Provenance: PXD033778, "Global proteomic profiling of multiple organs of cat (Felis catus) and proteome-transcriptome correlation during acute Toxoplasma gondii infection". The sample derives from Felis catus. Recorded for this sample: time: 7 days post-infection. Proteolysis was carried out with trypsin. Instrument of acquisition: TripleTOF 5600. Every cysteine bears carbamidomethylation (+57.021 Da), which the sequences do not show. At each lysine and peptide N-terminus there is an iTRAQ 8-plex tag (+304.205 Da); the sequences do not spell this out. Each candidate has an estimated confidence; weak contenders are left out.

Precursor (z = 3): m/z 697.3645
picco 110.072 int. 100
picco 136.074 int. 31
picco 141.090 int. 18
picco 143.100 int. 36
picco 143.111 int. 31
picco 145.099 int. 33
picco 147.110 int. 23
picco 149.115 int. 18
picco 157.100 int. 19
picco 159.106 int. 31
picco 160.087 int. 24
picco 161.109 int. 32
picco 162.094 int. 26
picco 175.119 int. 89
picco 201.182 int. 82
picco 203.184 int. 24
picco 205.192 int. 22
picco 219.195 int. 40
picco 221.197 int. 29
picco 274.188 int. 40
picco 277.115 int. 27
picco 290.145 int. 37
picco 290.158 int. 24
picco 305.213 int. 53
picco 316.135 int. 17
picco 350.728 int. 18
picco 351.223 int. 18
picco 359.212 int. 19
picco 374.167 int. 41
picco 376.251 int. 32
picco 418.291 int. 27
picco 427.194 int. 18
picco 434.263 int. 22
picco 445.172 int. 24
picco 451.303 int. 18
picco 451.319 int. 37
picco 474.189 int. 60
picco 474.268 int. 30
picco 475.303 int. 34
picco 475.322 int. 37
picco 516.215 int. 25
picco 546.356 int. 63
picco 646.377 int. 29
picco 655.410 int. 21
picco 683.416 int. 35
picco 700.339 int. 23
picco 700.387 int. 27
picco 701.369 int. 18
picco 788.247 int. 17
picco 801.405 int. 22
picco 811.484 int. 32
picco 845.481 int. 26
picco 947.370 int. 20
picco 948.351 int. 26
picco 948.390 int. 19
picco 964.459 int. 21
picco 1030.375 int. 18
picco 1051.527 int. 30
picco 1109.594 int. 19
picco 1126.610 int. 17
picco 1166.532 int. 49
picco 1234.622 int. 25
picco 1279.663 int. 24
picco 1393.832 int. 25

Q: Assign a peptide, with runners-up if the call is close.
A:
#1 LGAHQLDSYTPEAEVR 0.99

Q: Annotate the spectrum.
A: 175.119 = y1, 274.188 = y2, 474.268 = y4, 801.405 = y7, 964.459 = y8, 1166.532 = y10, 418.291 = b1, 475.322 = b2, 546.356 = b3, 683.416 = b4, 811.484 = b5, 1126.610 = b8, 1109.594 = b8-NH3, 110.072 = immonium H, 136.074 = immonium Y, 305.213 = tag ion

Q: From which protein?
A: Peptidase S1 domain-containing protein (PRSS8, A0ABI7XNC6), residues 94 to 109.

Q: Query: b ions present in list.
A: b1, b2, b3, b4, b5 and b8.

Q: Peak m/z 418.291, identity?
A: The peak at m/z 418.291 comes from b1, that is, the first residue (L), charge 1+.